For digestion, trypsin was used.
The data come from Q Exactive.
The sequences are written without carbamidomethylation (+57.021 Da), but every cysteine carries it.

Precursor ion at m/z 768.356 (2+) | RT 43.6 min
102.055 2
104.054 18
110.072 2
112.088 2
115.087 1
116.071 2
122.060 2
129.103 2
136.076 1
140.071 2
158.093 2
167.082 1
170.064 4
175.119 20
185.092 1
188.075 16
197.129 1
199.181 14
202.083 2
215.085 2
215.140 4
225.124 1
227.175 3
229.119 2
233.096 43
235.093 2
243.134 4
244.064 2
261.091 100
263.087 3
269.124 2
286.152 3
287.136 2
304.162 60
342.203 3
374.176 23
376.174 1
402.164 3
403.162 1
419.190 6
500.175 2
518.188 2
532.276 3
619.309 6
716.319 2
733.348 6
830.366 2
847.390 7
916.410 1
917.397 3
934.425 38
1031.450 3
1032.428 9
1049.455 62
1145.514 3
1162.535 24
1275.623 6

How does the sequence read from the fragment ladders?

The precursor m/z of 768.356 at charge 2+ translates to a neutral mass of 1534.697 Da.

y series | from C-terminus | start H2O + H+ (19.018):
y1 175.119: +156.101 = R
y2 304.162: +129.043 = E
y3 419.190: +115.028 = D
y4 532.276: +113.086 = L/I
y5 619.309: +87.033 = S
y6 733.348: +114.039 = N
y7 847.390: +114.042 = N
y8 934.425: +87.035 = S
y9 1049.455: +115.030 = D
y10 1162.535: +113.080 = L/I
y11 1275.623: +113.088 = L/I
What is left from the last y ion to MH+: 260.08 = a gap that may be E + M (this step gives no order)

The b-ion series, read from the N-terminus, with a start of 1.007 (one proton):
b2 261.091: +260.084 = a gap that may be E + M (this step gives no order)
b3 374.176: +113.085 = L/I
b 917.397: +543.221 = an unread stretch

Result: (260.084 Da)LLDSNNSLDER, incomplete where a mass is shown. L stands for leucine or isoleucine, which have the same mass.

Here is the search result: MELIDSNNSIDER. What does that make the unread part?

260.084 Da is ME, whose residues add up to 260.083.
The whole peptide comes to 1534.693 Da, against 1534.697 measured.

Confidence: very strong, 99%
Identified fragments: Imm-E (102.055), Imm-M (104.054), Imm-R-NH3 (112.088), y1-NH3 (158.093), y1 (175.119), internal LI-CO (199.181), internal SN (202.083), internal EL-CO (215.140), internal EL-H2O (225.124), internal LI (227.175), internal ID (229.119), a2 (233.096), internal EL (243.134), b2 (261.091), y2-H2O (286.152), y2-NH3 (287.136), y2 (304.162), internal LID (342.203), b3 (374.176), y3-NH3 (402.164), internal SNNS (403.162), y3 (419.190), y4 (532.276), y5 (619.309), y6-NH3 (716.319), y6 (733.348), y7-NH3 (830.366), y7 (847.390), y8-H2O (916.410), b8 (917.397), y8 (934.425), y9-H2O (1031.450), y9-NH3 (1032.428), y9 (1049.455), y10-NH3 (1145.514), y10 (1162.535), y11 (1275.623)